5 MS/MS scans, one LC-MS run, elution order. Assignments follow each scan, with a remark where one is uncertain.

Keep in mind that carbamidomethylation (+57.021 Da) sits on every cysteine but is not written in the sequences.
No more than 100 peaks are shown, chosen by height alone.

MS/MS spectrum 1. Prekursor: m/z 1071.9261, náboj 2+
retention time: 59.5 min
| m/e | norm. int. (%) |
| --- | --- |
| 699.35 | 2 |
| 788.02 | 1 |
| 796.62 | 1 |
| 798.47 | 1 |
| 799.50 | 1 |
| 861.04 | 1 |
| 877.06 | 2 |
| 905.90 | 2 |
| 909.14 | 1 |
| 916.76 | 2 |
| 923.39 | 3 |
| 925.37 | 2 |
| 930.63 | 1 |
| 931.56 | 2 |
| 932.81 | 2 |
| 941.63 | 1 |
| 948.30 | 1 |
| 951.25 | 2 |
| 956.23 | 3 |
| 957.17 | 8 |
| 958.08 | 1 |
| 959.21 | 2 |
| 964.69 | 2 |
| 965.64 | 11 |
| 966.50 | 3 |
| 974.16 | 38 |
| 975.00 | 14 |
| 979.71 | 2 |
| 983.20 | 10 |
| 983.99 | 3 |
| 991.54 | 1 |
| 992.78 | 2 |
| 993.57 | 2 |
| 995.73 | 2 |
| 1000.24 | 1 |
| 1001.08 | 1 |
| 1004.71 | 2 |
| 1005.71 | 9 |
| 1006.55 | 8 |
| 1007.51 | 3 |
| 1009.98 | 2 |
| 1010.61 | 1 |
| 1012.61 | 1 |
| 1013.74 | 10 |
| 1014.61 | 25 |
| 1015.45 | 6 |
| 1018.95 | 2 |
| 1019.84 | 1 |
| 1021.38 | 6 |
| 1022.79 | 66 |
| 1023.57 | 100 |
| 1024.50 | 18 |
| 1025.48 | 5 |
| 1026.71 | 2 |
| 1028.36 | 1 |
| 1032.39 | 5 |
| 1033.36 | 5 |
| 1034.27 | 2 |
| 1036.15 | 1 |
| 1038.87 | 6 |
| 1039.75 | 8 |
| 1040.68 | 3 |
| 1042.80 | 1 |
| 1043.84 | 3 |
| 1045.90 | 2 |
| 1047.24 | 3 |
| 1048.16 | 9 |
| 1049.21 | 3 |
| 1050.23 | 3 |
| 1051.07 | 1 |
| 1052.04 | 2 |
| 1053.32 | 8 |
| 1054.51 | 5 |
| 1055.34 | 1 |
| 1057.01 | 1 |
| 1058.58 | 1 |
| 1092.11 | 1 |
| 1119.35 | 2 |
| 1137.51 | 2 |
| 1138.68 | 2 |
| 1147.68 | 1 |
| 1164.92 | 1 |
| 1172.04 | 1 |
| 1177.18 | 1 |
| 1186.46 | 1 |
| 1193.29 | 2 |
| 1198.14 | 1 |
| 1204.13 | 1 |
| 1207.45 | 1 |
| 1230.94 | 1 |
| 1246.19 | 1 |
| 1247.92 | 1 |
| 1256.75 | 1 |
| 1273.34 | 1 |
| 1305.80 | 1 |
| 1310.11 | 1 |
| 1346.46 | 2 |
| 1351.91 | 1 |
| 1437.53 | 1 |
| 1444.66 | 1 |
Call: DQFGS(+79.97)S(+79.97)HSLPEVQQHMR (long shot, 35%); alternatively DQFGS(+79.97)SHS(+79.97)LPEVQQHMR (long shot, 25%); alternatively DQFGSS(+79.97)HS(+79.97)LPEVQQHMR (long shot, 25%)
Same sequence; the site is what is uncertain.
Neutral mass: 2141.838 Da
Fragment matches under the best match:
1022.79	precursor-98^2
1014.61	y16^2
965.64	y16-98^2
1021.38	b9-98
1119.35	b9
699.35	y5

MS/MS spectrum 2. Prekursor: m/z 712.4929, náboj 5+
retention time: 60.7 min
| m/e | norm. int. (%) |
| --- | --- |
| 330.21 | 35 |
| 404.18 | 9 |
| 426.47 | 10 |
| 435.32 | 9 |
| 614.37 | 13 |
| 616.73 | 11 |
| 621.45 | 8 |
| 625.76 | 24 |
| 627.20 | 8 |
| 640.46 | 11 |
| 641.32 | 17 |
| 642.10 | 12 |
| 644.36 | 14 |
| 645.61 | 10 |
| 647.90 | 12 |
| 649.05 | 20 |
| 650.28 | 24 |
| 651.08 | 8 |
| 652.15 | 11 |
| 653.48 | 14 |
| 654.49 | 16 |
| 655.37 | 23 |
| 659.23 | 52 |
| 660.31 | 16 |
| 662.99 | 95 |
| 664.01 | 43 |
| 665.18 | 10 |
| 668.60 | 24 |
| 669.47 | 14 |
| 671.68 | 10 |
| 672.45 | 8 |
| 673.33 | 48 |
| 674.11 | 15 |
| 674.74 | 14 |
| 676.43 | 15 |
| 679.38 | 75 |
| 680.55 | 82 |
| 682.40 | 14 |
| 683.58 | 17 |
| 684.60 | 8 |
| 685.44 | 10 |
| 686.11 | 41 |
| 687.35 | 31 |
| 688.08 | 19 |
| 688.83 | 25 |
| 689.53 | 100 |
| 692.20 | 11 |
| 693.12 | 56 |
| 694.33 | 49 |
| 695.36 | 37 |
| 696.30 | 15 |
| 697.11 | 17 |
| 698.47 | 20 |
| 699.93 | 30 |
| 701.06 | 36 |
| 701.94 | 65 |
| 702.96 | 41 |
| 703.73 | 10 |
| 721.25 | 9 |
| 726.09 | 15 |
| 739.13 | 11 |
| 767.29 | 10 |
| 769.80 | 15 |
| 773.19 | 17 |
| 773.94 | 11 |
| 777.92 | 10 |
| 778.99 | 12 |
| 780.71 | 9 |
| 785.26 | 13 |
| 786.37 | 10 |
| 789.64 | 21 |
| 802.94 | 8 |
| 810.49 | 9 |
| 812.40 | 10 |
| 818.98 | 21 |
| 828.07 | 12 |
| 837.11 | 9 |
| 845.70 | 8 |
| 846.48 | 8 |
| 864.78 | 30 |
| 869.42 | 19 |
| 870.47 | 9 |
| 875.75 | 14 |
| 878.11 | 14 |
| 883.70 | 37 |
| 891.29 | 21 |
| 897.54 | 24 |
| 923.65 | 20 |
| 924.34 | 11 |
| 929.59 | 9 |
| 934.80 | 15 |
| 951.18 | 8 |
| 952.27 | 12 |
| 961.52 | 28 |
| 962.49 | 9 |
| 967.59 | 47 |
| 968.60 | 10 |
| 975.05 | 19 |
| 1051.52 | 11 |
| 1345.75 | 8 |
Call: SQSELDDQHDYDSVASDEDT(+79.97)DQEPLPSAGATR (long shot, 30%); alternatively SQSELDDQHDYDSVAS(+79.97)DEDTDQEPLPSAGATR (long shot, 25%); alternatively SQSELDDQHDY(+79.97)DSVASDEDTDQEPLPSAGATR (long shot, 10%); alternatively SQSELDDQHDYDS(+79.97)VASDEDTDQEPLPSAGATR (long shot, 10%); alternatively anything else (long shot, 25%)
Same sequence; the site is what is uncertain.
Neutral mass: 3557.428 Da
Fragment matches under the best match:
662.99	y13-98^2
693.12	precursor-98^5
659.23	y7
330.21	y7^2 or y3-17
891.29	y16^2
869.42	y9
641.32	y7-18
870.47	y9 13C
404.18	y4
810.49	b14^2
1345.75	b23^2

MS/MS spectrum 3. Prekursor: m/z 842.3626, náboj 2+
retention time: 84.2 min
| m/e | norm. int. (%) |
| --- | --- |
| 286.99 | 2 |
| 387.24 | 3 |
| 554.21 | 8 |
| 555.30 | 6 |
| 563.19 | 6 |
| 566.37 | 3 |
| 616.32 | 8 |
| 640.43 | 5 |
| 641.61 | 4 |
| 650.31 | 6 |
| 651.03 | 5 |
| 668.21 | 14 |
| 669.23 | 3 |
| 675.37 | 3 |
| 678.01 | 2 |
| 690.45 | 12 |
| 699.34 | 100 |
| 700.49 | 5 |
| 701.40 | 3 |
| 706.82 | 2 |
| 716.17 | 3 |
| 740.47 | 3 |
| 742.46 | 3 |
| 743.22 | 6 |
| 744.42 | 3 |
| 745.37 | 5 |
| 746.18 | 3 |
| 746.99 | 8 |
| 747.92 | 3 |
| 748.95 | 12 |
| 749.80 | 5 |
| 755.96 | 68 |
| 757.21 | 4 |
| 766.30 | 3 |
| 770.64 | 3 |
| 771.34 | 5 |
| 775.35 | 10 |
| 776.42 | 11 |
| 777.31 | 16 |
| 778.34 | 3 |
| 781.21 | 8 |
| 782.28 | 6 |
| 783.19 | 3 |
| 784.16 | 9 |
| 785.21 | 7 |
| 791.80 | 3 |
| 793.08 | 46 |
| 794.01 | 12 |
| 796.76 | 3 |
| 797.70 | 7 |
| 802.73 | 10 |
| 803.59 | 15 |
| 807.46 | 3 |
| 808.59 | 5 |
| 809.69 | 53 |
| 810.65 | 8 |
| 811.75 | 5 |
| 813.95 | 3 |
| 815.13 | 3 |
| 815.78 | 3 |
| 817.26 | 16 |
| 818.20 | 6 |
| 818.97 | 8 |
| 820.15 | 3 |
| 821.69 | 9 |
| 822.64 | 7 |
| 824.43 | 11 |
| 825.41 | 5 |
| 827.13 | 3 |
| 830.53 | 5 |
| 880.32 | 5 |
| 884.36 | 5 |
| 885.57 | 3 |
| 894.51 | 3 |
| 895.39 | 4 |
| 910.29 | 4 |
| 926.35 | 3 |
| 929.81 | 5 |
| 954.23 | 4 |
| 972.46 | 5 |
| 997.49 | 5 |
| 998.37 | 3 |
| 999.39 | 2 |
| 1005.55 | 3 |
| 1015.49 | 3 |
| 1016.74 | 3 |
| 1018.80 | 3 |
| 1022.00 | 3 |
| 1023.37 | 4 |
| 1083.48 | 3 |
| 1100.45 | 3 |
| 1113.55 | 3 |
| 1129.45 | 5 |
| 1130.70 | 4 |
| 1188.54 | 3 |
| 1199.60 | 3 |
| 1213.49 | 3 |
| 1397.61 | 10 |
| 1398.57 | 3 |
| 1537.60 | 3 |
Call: (+42.01)-MLPSLQES(+79.97)LDGDEK (near certain, 99%)
Cleavages seen: 7 of 13; Neutral mass: 1682.711 Da; Residues whose order the peaks leave open: P3-S4, E7-L9, D10-E13
Fragment matches:
699.34	y12^2
755.96	y13^2
793.08	precursor-98^2
690.45	y12-18^2
824.43	b7-17
1397.61	y12
563.19	y5
745.37	y7-98
972.46	y8
1023.37	b9-98
910.29	b8-98
1083.48	y9-17
1398.57	y12 13C
1100.45	y9
566.37	b5-18
1537.60	b13
1213.49	y10
746.18	y7-98 13C

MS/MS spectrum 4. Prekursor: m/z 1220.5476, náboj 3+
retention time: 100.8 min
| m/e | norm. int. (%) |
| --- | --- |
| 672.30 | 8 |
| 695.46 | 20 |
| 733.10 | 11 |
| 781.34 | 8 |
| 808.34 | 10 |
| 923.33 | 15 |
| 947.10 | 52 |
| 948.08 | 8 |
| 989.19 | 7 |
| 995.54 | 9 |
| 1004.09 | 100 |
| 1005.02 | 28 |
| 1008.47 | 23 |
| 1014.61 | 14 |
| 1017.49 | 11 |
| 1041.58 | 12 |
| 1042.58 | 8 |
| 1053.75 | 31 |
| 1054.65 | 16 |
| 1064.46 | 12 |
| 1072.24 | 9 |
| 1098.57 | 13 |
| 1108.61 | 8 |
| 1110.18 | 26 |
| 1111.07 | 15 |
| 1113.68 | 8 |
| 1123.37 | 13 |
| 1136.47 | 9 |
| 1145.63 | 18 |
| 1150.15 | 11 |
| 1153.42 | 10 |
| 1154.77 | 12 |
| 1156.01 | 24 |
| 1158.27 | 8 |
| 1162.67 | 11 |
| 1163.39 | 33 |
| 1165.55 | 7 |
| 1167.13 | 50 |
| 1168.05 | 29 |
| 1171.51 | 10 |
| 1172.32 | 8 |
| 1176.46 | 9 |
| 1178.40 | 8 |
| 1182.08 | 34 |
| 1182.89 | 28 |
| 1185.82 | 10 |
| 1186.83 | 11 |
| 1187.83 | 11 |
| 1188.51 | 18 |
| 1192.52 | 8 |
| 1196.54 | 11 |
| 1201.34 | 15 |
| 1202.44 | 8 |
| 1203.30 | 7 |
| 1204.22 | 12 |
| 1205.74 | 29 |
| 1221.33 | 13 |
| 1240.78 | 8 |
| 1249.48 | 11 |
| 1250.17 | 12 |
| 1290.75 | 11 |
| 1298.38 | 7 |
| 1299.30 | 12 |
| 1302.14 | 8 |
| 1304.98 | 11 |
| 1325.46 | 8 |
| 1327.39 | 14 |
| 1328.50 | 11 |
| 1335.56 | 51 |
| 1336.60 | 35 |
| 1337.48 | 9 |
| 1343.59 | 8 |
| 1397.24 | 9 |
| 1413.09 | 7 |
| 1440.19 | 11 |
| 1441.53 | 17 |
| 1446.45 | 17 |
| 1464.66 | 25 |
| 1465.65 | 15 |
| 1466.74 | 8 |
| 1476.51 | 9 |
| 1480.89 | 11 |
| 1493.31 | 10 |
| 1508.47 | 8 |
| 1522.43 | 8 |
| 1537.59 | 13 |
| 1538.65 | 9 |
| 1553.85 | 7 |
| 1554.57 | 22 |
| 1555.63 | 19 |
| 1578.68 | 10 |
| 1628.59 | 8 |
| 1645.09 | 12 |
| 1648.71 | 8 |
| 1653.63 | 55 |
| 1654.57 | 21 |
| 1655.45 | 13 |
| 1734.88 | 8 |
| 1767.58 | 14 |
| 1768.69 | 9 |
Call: ELEQMDVS(+79.97)SEVNIVNPFALEPTTLDNEDSDTK (toss-up, 60%); alternatively ELEQMDVSS(+79.97)EVNIVNPFALEPTTLDNEDSDTK (long shot, 30%)
Same sequence; the site is what is uncertain.
Neutral mass: 3658.621 Da
Fragment matches under the best match:
1004.09	y18^2
1653.63	b14
947.10	y17^2
1335.56	y12
1167.13	y21^2
1336.60	y12 13C
1163.39	b20^2
1053.75	y19^2
1110.18	y20^2
1464.66	y13
1554.57	b13
1654.57	b14 13C
1555.63	b13 13C
1441.53	b12
923.33	y8
1465.65	y13 13C
1537.59	b13-17
1098.57	b19^2
1162.67	b21-98^2
808.34	y7
1538.65	b13-17 13C
1343.59	b12-98
1648.71	y15
1158.27	y21-18^2
672.30	b12-98^2

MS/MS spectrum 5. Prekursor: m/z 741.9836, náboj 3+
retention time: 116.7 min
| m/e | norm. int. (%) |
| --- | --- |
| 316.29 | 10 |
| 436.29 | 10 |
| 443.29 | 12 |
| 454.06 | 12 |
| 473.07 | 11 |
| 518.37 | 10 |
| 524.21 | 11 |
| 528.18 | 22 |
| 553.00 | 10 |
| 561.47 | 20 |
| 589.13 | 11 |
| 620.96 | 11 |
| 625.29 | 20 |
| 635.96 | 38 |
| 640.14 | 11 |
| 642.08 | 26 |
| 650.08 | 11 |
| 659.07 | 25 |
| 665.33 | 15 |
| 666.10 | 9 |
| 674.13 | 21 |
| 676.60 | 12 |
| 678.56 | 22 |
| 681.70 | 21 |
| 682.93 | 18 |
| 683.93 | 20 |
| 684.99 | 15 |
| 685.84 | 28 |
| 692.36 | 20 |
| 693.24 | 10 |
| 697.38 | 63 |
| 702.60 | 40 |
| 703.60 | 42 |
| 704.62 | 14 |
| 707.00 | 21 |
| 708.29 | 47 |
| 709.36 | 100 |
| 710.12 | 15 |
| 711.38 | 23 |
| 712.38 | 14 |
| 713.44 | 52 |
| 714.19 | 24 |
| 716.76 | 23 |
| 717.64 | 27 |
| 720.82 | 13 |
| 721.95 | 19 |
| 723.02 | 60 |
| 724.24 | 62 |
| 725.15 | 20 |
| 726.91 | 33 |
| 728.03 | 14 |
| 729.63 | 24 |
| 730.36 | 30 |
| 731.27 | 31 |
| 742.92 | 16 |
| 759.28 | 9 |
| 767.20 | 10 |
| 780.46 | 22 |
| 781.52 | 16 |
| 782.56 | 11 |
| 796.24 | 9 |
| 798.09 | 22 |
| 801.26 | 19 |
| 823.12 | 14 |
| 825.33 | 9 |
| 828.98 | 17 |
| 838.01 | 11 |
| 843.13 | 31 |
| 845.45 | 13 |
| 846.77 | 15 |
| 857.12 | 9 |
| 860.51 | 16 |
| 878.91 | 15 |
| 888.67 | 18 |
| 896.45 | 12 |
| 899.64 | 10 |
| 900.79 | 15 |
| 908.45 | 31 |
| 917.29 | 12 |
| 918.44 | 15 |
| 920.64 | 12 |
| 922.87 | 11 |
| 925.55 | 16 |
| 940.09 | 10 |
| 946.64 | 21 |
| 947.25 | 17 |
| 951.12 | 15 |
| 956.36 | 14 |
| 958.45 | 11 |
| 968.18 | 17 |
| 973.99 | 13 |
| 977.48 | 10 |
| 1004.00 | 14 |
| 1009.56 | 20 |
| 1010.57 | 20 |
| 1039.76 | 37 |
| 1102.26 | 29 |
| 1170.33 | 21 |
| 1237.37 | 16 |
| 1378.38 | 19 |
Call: ELALS(+79.97)S(+79.97)PEDLTQDFEELK (very likely, 95%)
Cleavages seen: 10 of 17; Neutral mass: 2222.929 Da; Residues whose order the peaks leave open: E1-L4, S5-P7, E8-D9, E16-L17
Fragment matches:
709.36	precursor-98^3
723.02	b12^2
1039.76	b17^2
731.27	b13-98^2
908.45	y7
1102.26	b9
659.07	b11^2
780.46	y6 or b13^2
683.93	y11^2
1009.56	y8
665.33	y5
918.44	b15^2
899.64	y14^2
518.37	y4

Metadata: This sample is of Mus musculus origin. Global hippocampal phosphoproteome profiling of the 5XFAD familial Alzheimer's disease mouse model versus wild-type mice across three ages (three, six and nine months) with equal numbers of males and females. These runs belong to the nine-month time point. Sample conditions: material: hippocampus; time: 9 months of age; extract: TiO2-enriched phosphopeptides. Cleaved with trypsin. Peptides were fragmented with CID and the spectra were recorded on LTQ Orbitrap Elite. The fragment scans are low resolution (about ±0.5 m/z).